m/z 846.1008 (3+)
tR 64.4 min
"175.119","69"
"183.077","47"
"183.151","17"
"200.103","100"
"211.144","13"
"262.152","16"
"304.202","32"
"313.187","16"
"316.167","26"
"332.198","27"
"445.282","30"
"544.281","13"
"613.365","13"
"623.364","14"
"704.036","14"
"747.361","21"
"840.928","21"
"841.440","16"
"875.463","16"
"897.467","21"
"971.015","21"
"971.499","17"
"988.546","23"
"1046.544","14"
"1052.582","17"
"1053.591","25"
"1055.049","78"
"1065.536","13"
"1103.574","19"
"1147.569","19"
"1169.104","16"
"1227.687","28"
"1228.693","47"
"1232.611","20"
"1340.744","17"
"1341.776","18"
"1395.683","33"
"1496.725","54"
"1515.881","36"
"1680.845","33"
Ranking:
1. AQLDPAFIK(+56.03)TYEDIKENLESR: good
Modified residues: propionylation on K9; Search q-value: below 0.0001; Source protein: 3-mercaptopyruvate sulfurtransferase (MPST, P25325); Location: 156-176; Measured neutral mass: 2535.281 Da; Order not shown by the fragments: A1-Q2, P5-F7, E16-E19
Interpreted peaks:
175.119  y1
262.152  y2
747.361  y6
875.463  y7
988.546  y8
1103.574  y9
1232.611  y10
1395.683  y11
1496.725  y12
1680.845  y13
840.928  y13^2
897.467  y14^2
1055.049  y17^2
1169.104  y19^2
200.103  b2
313.187  b3
1046.544  y17-NH3^2
183.077  b2-NH3
316.167  PAF internal
332.198  AFI internal
445.282  FIK(+56.03) internal

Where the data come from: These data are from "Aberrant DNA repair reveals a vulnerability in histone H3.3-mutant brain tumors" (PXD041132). The specimen is from Homo sapiens. Sample details: strain: U2OS; material: cells (histone gel bands from total extract). Digestion of the proteins employed trypsin. How were the spectra acquired? On Q Exactive HF, using HCD.